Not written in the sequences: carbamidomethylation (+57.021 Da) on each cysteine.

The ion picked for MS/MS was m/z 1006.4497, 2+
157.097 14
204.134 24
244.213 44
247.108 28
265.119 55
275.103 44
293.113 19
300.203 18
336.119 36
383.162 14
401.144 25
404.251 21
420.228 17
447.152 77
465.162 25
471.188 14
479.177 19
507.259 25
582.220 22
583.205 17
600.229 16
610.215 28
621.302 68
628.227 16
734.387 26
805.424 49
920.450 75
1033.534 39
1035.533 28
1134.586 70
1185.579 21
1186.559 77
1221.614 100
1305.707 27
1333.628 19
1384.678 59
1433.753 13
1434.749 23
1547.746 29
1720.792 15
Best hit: EYGDYYSTIDAINSCIK 0.99
Modifications: only the fixed ones
Chemical formula: C88H130N20O32S
Backbone bonds with an ion: 12 of 16
Labelled peaks:
265.12	a2
275.10	b2-H2O
293.11	b2
336.12	int(YGD)
420.23	y3
447.15	b4-H2O
465.16	b4
507.26	y4
600.23	a5
610.22	b5-H2O
621.30	y5
628.23	b5
734.39	y6
805.42	y7
920.45	y8
1033.53	y9
1134.59	y10
1221.61	y11
1384.68	y12
1547.75	y13

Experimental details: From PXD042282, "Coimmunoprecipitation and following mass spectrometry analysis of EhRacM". In terms of species, the sample is from Entamoeba histolytica HM-1:IMSS. Recorded for this sample: strain: HM-1:IMSS; material: trophozoites; genotype: empty vector (pEhEx-HA mock); treatment: DSP crosslinking; medium: BIS medium; extract: anti-HA co-immunoprecipitation eluate. Proteins were subjected to digestion with trypsin. Acquisition was done on Orbitrap Fusion Lumos.